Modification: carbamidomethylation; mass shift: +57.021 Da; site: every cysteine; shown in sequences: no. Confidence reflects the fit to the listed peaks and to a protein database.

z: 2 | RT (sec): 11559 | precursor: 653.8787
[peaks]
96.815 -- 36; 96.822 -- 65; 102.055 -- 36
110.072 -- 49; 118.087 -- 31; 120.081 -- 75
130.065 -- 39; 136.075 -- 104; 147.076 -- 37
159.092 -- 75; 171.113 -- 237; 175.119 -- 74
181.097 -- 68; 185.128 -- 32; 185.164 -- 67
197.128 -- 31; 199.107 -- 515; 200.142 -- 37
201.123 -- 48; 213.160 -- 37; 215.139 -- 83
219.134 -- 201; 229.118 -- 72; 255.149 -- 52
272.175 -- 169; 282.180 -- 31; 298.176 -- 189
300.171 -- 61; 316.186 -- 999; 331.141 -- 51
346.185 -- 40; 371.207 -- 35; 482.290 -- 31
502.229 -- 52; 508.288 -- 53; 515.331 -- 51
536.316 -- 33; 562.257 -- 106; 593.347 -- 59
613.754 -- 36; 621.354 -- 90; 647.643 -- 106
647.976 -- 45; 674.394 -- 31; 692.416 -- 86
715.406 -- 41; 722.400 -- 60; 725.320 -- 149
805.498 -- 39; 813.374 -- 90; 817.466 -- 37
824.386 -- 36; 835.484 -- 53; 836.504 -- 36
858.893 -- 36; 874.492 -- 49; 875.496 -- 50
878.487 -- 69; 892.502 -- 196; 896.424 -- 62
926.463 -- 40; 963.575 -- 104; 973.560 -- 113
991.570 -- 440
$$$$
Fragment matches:
118.087 → y1+ +V
219.134 → y2+ +T
316.186 → y3+ +P
300.171 → b2+ +WL
371.207 → b3+ +A
621.354 → b5+ +LH
722.400 → b6+ +T
835.484 → b7+ +L
892.502 → b8+ +G
991.570 → b9+ +V
201.123 → y2-H2O+
298.176 → y3-H2O+
817.466 → b7-H2O+
874.492 → b8-H2O+
973.560 → b9-H2O+
272.175 → a2+
963.575 → a9+
171.113 → internal-LG
181.097 → internal-PT-H2O
185.128 → internal-LA
197.128 → internal-VP
199.107 → internal-PT
215.139 → internal-TL
110.072 → imm H
159.092 → imm W
875.496 → b8-H2O+ iso1
Top hit: WLALHTLGVPTV (prob. 0.98)
Modifications: none
Molecular formula: C63H99N15O15
Calculated mass: 1305.7445 Da
Error: -1.3 ppm
Intensity explained: 65%
Observed mass: 1305.743 Da
Specificity: one end was not made by the enzyme

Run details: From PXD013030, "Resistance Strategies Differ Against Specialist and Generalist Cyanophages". Experimental condition: organism: Synechococcus; treatment: cyanophage infection. The digesting enzyme was trypsin. MS2 spectra: HCD, acquired on Q Exactive.